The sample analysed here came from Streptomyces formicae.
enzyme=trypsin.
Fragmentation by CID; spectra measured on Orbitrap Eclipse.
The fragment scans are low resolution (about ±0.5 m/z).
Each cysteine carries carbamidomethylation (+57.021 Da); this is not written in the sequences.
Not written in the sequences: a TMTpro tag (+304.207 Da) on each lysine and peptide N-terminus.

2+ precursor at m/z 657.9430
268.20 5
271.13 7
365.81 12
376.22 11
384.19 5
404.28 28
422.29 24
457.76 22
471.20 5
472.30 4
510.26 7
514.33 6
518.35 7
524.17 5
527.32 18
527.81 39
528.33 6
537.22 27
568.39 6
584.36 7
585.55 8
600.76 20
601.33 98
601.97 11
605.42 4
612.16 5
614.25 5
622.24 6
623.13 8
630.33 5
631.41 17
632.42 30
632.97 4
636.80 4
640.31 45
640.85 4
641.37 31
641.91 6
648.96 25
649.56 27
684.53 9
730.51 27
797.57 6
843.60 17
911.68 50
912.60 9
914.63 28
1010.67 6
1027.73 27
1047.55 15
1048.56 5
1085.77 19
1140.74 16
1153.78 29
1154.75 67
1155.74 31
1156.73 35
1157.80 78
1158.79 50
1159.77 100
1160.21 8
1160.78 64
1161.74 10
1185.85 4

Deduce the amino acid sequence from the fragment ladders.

Neutral precursor mass: 1313.871 Da, from m/z 657.9430 at charge 2+.

y series read C-terminus first; origin at water plus a proton (19.018):
y? 585.55: +566.53 = a gap, not read here
y? 684.53: +98.98 = V
y? 797.57: +113.04 = L/I
y? 911.68: +114.11 = N
MH+ minus the last y ion: 403.20 = V with the terminal +304.21

Beginning at a proton (1.007), read the b ions from the N-terminus:
b1 404.28: +403.27 = V with the terminal +304.21
b2 518.35: +114.07 = N
b3 631.41: +113.06 = L/I
b4 730.51: +99.10 = V
b5 843.60: +113.09 = L/I
b6 914.63: +71.03 = A
b7 1027.73: +113.10 = L/I
b8 1140.74: +113.01 = L/I
Mass difference, last b ion to MH+ minus H2O: 156.13 = R

The peptide matched here is VNLVLAILR; its mass is calculated as 1313.872 Da. These steps cannot tell L from I.

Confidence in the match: 99%
Ion assignments: 911.68 [y8], 404.28 [b1], 914.63 [b6], 730.51 [b4], 1027.73 [b7], 648.96 [precursor-H2O^2], 843.60 [b5], 631.41 [b3], 1140.74 [b8], 376.22 [a1], 684.53 [y6], 912.60 [y8 isotope], 585.55 [y5], 518.35 [b2], 271.13 [y2-NH3], 797.57 [y7], 568.39 [y5-NH3], 1010.67 [b7-NH3], 384.19 [y3-NH3]